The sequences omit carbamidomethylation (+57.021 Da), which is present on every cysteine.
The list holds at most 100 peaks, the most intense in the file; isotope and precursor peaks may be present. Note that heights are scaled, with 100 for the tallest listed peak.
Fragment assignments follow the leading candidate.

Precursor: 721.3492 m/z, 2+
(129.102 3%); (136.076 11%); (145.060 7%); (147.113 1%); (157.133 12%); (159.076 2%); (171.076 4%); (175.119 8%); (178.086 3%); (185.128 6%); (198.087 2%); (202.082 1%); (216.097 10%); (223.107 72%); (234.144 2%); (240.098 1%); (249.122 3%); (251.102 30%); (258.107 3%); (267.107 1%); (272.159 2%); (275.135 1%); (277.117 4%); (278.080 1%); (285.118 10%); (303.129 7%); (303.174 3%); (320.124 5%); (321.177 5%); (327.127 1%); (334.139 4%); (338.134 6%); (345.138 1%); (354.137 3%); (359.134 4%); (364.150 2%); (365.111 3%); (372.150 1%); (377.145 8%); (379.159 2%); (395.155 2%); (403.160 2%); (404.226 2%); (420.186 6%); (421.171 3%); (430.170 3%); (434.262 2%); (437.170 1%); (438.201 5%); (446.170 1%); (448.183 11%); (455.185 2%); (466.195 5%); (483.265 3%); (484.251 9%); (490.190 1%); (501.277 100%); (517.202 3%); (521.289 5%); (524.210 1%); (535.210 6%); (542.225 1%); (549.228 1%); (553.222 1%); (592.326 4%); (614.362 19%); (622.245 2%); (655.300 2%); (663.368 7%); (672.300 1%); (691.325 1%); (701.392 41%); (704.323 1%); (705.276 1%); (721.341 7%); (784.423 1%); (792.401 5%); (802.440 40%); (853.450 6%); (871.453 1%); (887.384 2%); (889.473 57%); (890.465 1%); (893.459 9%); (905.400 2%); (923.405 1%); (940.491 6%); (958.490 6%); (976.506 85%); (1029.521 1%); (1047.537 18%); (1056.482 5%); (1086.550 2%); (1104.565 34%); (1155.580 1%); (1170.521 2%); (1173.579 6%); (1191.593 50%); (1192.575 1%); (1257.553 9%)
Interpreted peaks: y1 +K = 147.113, y2 +S = 234.144, y3 +S = 321.177, y4 +L = 434.262, y5 +S = 521.289, y6 +A = 592.326, y7 +A = 663.368, y8 +E = 792.401, y9 +T = 893.459, y10 +M[+31.9898] = 1056.482, y11 +N = 1170.521, y12 +S = 1257.553, b2 +AL = 185.128, b3 +S = 272.159, b5 +NM[+31.9898] = 549.228, y1-H2O = 129.102, a2 = 157.133, prec++ = 721.341
Call: ALSNM[+31.9898]TEAASLSSK
Confidence: possible
Other possibilities: none in contention

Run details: Material from Sordaria macrospora was analysed. The sample: strain: R19027 (wild type); genotype: wild type; genome: PRJNA391581; material: mycelium; time: 7 days; medium: BMM liquid medium; method: trypsin digestion, pH 8. Digestion enzyme: trypsin.